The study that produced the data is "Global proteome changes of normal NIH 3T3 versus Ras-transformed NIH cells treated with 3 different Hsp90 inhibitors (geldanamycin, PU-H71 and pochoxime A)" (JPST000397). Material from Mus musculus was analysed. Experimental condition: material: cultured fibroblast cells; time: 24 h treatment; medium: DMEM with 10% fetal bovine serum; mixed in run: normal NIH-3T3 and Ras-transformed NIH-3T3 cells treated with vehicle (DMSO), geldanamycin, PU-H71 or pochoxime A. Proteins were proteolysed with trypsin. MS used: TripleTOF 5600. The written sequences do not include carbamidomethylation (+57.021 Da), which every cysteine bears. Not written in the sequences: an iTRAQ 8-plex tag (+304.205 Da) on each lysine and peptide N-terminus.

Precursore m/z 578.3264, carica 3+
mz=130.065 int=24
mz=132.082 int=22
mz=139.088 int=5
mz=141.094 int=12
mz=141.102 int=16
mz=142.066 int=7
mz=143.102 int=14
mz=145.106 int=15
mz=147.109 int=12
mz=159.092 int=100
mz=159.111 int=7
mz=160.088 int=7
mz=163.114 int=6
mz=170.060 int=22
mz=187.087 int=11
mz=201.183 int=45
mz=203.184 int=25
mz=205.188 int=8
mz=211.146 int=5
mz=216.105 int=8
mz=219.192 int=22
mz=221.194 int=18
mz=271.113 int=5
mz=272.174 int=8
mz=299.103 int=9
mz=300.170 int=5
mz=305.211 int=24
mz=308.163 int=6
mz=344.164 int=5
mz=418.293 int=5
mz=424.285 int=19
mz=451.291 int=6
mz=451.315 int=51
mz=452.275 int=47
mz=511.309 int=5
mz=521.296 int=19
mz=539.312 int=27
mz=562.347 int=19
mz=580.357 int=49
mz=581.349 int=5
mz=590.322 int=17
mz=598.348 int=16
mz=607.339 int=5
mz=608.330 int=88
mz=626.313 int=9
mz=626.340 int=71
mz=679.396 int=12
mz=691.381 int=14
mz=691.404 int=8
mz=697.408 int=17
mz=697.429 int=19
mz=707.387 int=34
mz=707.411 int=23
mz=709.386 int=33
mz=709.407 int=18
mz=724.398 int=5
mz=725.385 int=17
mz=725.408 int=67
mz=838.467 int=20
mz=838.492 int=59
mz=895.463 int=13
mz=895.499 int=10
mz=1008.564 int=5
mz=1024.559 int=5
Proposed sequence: FSSVLWEEK
Probability: 0.99
Formula: C67[13C]14H125N17[15N]2O22
Precursor error: -4.8 ppm
Explained intensity: 57%
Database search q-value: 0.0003
From protein: Dehydrogenase/reductase SDR family member 4 (Dhrs4, Q99LB2)
Neutral mass: 1731.957 Da
Order taken from the database: none
Explained peaks:
mz=130.065 int=24 <none>
mz=132.082 int=22 <none>
mz=139.088 int=5 <none>
mz=141.094 int=12 <none>
mz=141.102 int=16 <none>
mz=142.066 int=7 <none>
mz=143.102 int=14 <none>
mz=145.106 int=15 <none>
mz=147.109 int=12 <none>
mz=159.092 int=100 <immonium W>
mz=159.111 int=7 <none>
mz=160.088 int=7 <none>
mz=163.114 int=6 <none>
mz=170.060 int=22 <none>
mz=187.087 int=11 <none>
mz=201.183 int=45 <none>
mz=203.184 int=25 <none>
mz=205.188 int=8 <none>
mz=211.146 int=5 <none>
mz=216.105 int=8 <none>
mz=219.192 int=22 <none>
mz=221.194 int=18 <none>
mz=271.113 int=5 <none>
mz=272.174 int=8 <int LW-CO>
mz=299.103 int=9 <none>
mz=300.170 int=5 <int LW>
mz=305.211 int=24 <cleaved tag>
mz=308.163 int=6 <none>
mz=344.164 int=5 <none>
mz=418.293 int=5 <none>
mz=424.285 int=19 <a1>
mz=451.291 int=6 <none>
mz=451.315 int=51 <y1>
mz=452.275 int=47 <b1>
mz=511.309 int=5 <a2>
mz=521.296 int=19 <b2-H2O>
mz=539.312 int=27 <b2>
mz=562.347 int=19 <y2-H2O>
mz=580.357 int=49 <y2>
mz=581.349 int=5 <none>
mz=590.322 int=17 <none>
mz=598.348 int=16 <a3>
mz=607.339 int=5 <none>
mz=608.330 int=88 <b3-H2O>
mz=626.313 int=9 <none>
mz=626.340 int=71 <b3>
mz=679.396 int=12 <none>
mz=691.381 int=14 <none>
mz=691.404 int=8 <y3-H2O>
mz=697.408 int=17 <none>
mz=697.429 int=19 <none>
mz=707.387 int=34 <none>
mz=707.411 int=23 <b4-H2O>
mz=709.386 int=33 <none>
mz=709.407 int=18 <y3>
mz=724.398 int=5 <none>
mz=725.385 int=17 <none>
mz=725.408 int=67 <b4>
mz=838.467 int=20 <none>
mz=838.492 int=59 <b5>
mz=895.463 int=13 <y4>
mz=895.499 int=10 <none>
mz=1008.564 int=5 <y5>
mz=1024.559 int=5 <b6>